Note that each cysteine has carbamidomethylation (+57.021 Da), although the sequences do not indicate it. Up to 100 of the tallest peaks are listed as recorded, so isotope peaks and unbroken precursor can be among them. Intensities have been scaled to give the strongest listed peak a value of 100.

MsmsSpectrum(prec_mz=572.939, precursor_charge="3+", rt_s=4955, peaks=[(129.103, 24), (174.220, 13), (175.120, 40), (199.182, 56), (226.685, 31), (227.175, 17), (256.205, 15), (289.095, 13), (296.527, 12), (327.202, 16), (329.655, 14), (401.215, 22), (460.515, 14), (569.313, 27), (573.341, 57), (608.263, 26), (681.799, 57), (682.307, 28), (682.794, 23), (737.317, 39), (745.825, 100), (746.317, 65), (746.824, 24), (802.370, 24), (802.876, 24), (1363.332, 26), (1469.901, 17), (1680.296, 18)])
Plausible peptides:
  LLQFYAETCPAPER with a sodium ion in place of a proton (+21.982 Da); the site is not settled (prob. 90%)
Source protein: Unconventional myosin-Ic (MYO1C, O00159); Protein positions: 153-166; Taxon: Homo sapiens
Ion assignments:
- y1, 175.120
- a2, 199.182
- b2, 227.175
- y3, 401.215
- y5, 569.313
- y10^2, 608.263
- y11^2, 681.799
- y11^2+i, 682.307
- y12-17^2, 737.317
- y12^2, 745.825
- y13^2, 802.370
- y13^2+i, 802.876

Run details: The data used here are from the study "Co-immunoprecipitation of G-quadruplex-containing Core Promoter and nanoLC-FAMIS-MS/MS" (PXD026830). The biological material was derived from Homo sapiens. The study asks how G-quadruplex structures in core promoter DNA influence transcription by identifying nuclear proteins that bind a biotin-labeled G4-forming core promoter DNA. Pull-downs with HEK293T nuclear extract were done with or without the G4-stabilizing ligand TMPyP4 (20 µM). Sample conditions: strain: HEK293T; material: nuclear extract; extract: pull-down with biotinylated G4-containing core promoter DNA; treatment: vehicle (DMSO). Protein cleavage by trypsin. Acquired on Orbitrap Exploris 480 with HCD.